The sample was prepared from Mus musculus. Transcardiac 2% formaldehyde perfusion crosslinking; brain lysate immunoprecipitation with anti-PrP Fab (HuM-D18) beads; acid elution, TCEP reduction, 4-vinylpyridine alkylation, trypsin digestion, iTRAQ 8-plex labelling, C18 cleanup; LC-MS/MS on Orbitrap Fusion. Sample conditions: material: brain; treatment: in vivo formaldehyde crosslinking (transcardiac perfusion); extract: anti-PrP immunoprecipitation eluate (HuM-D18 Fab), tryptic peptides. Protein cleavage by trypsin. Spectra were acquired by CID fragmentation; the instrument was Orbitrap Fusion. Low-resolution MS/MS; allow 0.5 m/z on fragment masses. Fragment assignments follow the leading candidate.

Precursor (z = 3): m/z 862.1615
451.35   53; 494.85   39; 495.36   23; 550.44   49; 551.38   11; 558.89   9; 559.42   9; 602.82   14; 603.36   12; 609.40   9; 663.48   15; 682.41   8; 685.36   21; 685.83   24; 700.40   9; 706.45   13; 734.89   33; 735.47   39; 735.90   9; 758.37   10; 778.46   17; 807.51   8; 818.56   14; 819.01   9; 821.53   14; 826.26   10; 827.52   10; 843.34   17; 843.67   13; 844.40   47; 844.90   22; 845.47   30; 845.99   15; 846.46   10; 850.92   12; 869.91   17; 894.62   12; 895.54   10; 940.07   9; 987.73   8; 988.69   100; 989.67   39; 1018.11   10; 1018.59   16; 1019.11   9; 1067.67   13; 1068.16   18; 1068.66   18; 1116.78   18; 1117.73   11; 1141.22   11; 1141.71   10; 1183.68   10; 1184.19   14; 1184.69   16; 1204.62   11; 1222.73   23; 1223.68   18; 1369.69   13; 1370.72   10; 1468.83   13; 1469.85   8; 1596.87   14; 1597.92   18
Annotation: 451.35 [y1] | 550.44 [y2] | 663.48 [y3] | 778.46 [y4] | 988.69 [y6] | 494.85 [y6^2] | 1116.78 [y7] | 558.89 [y7^2] | 940.07 [y15^2] | 706.45 [b7] | 894.62 [b9] | 1222.73 [b13] | 1369.69 [b14] | 685.36 [b14^2] | 1468.83 [b15] | 734.89 [b15^2] | 1596.87 [b16] | 1018.11 [b20^2] | 1067.67 [b21^2] | 1204.62 [b13-18] | 602.82 [b13-18^2] | 551.38 [y2 M+1] | 989.67 [y6 M+1] | 1117.73 [y7 M+1] | 1223.68 [b13 M+1] | 1370.72 [b14 M+1] | 1469.85 [b15 M+1]
Likeliest peptide: FLFGGLAGMGATVFVQPLDLVK[+304.2054] (0.90)
Formula: C116[13C]7H194N27[15N]O30S; Precursor error: +7.2 ppm; Backbone bonds with an ion: 10 of 21; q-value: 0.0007; Protein: Mitochondrial 2-oxoglutarate/malate carrier protein (Slc25a11, Q9CR62); Residues: 25-46; Order taken from the database: F1-A7, G8-M9, G10-V13, P17-L18